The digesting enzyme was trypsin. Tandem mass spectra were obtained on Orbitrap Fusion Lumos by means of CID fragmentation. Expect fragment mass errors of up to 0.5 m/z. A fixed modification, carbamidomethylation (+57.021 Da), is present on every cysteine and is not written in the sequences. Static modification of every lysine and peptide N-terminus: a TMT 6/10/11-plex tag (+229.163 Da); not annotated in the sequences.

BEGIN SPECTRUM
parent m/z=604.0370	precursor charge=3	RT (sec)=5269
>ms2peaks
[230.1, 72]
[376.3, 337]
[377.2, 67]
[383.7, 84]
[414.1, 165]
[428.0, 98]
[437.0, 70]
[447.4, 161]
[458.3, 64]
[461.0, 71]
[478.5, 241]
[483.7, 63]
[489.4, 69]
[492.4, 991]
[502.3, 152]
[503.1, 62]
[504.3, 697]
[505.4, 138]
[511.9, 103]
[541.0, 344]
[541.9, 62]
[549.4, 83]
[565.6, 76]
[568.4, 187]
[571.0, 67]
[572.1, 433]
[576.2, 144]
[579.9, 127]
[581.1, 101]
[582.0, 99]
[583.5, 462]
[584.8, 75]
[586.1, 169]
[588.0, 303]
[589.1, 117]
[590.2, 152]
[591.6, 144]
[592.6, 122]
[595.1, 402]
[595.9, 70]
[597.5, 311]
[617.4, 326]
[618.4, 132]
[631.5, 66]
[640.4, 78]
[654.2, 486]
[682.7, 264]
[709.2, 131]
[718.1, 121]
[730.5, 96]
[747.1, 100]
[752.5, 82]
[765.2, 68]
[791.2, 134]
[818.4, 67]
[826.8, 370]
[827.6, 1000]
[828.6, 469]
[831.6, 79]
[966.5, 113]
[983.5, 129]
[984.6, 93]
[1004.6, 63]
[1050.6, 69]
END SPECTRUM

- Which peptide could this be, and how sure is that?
  ASRPAAAEPLLGAK
Match probability: 0.99

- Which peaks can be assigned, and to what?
  376.3 = y1, 447.4 = y2, 504.3 = y3, 617.4 = y4, 730.5 = y5, 827.6 = y6, 428.0 = b7++, 983.5 = b8, 492.4 = b8++, 541.0 = b9++, 597.5 = b10++, 654.2 = b11++, 682.7 = b12++, 718.1 = b13++, 966.5 = b8-NH3, 377.2 = y1 isotope, 505.4 = y3 isotope, 618.4 = y4 isotope, 828.6 = y6 isotope, 984.6 = b8 isotope

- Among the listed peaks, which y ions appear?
  y1, y2, y3, y4, y5 and y6.

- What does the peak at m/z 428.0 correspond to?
  Assignment for m/z 428.0: b7++, i.e. the first 7 residues (ASRPAAA), charge 2+.